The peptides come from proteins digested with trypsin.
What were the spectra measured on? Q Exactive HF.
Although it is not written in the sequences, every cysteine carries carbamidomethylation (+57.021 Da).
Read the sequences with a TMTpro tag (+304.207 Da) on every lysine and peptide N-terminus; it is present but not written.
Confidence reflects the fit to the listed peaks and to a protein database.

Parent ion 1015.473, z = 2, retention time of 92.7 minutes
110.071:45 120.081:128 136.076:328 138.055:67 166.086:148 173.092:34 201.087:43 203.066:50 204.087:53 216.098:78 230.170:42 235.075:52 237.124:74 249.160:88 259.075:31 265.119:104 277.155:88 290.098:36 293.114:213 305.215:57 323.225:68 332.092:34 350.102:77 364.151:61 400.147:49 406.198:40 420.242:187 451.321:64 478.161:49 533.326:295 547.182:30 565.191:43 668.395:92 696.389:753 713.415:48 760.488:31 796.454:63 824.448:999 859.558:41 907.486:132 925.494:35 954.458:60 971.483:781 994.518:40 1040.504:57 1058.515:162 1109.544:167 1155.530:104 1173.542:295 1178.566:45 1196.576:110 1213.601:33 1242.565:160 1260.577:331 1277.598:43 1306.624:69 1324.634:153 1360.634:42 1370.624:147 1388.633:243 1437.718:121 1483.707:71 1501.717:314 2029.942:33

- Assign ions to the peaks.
  166.086  y1 +F
237.124  y2 +A
420.242  b1 +D
533.326  b2 +L
696.389  b3 +Y
824.448  b4 +Q
971.483  b5 +M[Oxidation]
1058.515  b6 +S
1173.542  b7 +D
1260.577  b8 +S
1388.633  b9 +Q
1501.717  b10 +L
907.486  b5-CH4SO
954.458  b5-NH3
994.518  b6-CH4SO
1040.504  b6-H2O
1109.544  b7-CH4SO
1155.530  b7-H2O
1196.576  b8-CH4SO
1242.565  b8-H2O
1324.634  b9-CH4SO
1370.624  b9-H2O
1437.718  b10-CH4SO
1483.707  b10-H2O
668.395  a3
796.454  a4
1360.634  a9
2029.942  precursor
173.092  EA-CO internal
201.087  EA internal
203.066  SD internal
216.098  SQ internal
235.075  M[Oxidation]S internal
249.160  LY-CO internal
265.119  YE-CO internal
277.155  LY internal
290.098  SDS internal
293.114  YE internal
332.092  M[Oxidation]SD-H2O internal
350.102  M[Oxidation]SD internal
364.151  YEA internal
406.198  LYE internal
478.161  QM[Oxidation]SD internal
120.081  imm. F
136.076  imm. Y
305.215  intact tag

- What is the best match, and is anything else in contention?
  - DLYQM[Oxidation]SDSQLYEAF	very high

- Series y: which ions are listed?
  y1 and y2.